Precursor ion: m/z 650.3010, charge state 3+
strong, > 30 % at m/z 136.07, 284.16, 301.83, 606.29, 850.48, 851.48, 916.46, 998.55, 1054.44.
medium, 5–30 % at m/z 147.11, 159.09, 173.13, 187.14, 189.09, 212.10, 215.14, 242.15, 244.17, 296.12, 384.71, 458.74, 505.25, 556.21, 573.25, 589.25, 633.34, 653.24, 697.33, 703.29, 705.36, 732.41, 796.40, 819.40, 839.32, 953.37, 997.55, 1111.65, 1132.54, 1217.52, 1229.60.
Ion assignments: {"147.11": "y1", "244.17": "y2", "505.25": "y4", "606.29": "y5", "705.36": "y6", "819.40": "y7", "916.46": "y8", "458.74": "y8^2", "1132.54": "y10", "1229.60": "y11", "573.25": "b5", "556.21": "b5-17", "703.29": "b6-17"}
Suggested sequence: AC(cam)NNIFPSEPNVTTC(cam)PK (confident, 99%)
PTMs: carbamidomethylation on C2 and carbamidomethylation on C15
Formula: C82H129N23O28S2
Share of listed intensity explained: 26%
Cleavages seen: 10 of 16
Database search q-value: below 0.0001
Protein match: Uncharacterized protein (SMACR_01839, A0A8S9A0M4)
Organism: Sordaria macrospora
Observed mass: 1947.881 Da
Residues whose order the peaks leave open: A1-I5, S8-E9, T14-C15

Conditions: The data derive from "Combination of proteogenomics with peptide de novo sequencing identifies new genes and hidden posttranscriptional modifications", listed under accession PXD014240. Organism: Sordaria macrospora. Sample details: strain: R19027 (wild type); genotype: wild type; genome: PRJNA391581; material: mycelium; time: 7 days; medium: BMM liquid medium; method: trypsin digestion, pH 8. The protein sample was treated with trypsin for digestion.